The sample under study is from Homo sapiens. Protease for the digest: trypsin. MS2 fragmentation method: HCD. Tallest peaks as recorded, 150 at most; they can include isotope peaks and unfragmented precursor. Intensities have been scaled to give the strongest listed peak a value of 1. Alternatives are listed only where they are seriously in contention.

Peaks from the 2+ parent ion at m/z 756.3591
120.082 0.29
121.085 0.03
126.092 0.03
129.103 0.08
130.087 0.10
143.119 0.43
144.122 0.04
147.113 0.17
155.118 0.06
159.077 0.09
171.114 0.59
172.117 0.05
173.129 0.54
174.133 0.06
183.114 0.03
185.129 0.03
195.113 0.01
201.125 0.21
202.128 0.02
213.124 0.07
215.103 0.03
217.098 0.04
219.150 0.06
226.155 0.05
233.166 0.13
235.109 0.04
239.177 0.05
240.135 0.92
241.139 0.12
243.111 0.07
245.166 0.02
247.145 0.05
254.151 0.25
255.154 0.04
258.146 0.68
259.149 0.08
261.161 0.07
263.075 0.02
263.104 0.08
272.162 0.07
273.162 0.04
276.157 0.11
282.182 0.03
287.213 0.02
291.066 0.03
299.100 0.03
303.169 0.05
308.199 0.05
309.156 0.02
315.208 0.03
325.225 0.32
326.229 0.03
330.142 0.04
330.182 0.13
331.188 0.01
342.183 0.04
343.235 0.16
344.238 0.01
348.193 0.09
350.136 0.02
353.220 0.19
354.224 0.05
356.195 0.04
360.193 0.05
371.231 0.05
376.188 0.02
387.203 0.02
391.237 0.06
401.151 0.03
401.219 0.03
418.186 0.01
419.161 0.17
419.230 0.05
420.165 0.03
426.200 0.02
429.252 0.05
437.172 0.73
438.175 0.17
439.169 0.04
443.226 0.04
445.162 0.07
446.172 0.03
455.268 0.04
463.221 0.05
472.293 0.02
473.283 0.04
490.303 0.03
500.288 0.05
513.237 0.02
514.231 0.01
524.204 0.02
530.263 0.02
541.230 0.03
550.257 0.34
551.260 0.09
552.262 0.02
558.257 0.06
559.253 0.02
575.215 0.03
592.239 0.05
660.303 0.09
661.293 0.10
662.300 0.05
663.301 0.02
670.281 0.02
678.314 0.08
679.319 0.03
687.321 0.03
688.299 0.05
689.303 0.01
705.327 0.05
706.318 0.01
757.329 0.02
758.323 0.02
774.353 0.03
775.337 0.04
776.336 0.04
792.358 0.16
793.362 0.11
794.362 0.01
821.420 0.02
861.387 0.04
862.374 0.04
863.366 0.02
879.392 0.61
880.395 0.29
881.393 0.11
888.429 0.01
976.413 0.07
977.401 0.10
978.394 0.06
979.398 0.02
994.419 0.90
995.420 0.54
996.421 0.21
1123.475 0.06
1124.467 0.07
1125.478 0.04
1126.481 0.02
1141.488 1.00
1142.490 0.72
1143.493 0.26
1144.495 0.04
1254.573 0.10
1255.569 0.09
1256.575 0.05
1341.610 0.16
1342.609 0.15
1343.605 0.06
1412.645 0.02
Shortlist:
1) VASLFDSNQ(deam)IC(cam)EK (prob. 0.95)
2) VASLFDSN(deam)QIC(cam)EK (prob. 0.05)
Chemical formula: C64H102N16O24S; Theoretical neutral mass: 1510.6974 Da; Error: +4.2 ppm; Explained intensity: 77%; Bond coverage: 10 of 12; Species: Homo sapiens; Order taken from the database: Q9-C11
Ion assignments for the leading candidate: y1 at 147.113; y2 at 276.157; y5 at 678.314; y6 at 792.358; y7 at 879.392; y8 at 994.419; y9 at 1141.488; y10 at 1254.573; y11 at 1341.610; y12 at 1412.645; b2 at 171.114; b3 at 258.146; b4 at 371.231; y1-H2O at 129.103; y1-NH3 at 130.087; y3-NH3 at 419.161; y5-H2O at 660.303; y5-NH3 at 661.293; y6-H2O at 774.353; y6-NH3 at 775.337; y7-H2O at 861.387; y8-H2O at 976.413; y8-NH3 at 977.401; y9-H2O at 1123.475; y9-NH3 at 1124.467; b3-H2O at 240.135; b4-H2O at 353.220; b5-H2O at 500.288; a2 at 143.119; a4 at 343.235; internal AS at 159.077; internal SL-CO at 173.129; internal SL-H2O at 183.114; internal SL at 201.125; internal LF-CO at 233.166; internal FD-CO at 235.109; internal ASL-H2O at 254.151; internal LF at 261.161; internal FD at 263.104; internal ASL at 272.162; internal SLF-H2O at 330.182; internal SLF at 348.193; internal FDS at 350.136; internal LFD at 376.188; internal ASLF at 419.230; internal SLFD at 463.221; imm F at 120.082; imm F isotope at 121.085; a2 isotope at 144.122; b2 isotope at 172.117; internal SL-CO isotope at 174.133; internal SL isotope at 202.128; b3-H2O isotope at 241.139; internal ASL-H2O isotope at 255.154; b3 isotope at 259.149; internal SLF-H2O isotope at 331.188; a4 isotope at 344.238; b4-H2O isotope at 354.224; y3-NH3 isotope at 420.165; y5-NH3 isotope at 662.300; y5-NH3 2nd isotope at 663.301; y5 isotope at 679.319; y6-NH3 isotope at 776.336; y6 isotope at 793.362; y6 2nd isotope at 794.362; y7 isotope at 880.395; y7 2nd isotope at 881.393; y8 isotope at 995.420; y8 2nd isotope at 996.421; y9-NH3 isotope at 1125.478; y9-NH3 2nd isotope at 1126.481; y9 isotope at 1142.490; y9 2nd isotope at 1143.493; y9 3rd isotope at 1144.495; y10 isotope at 1255.569; y10 2nd isotope at 1256.575; y11 isotope at 1342.609; y11 2nd isotope at 1343.605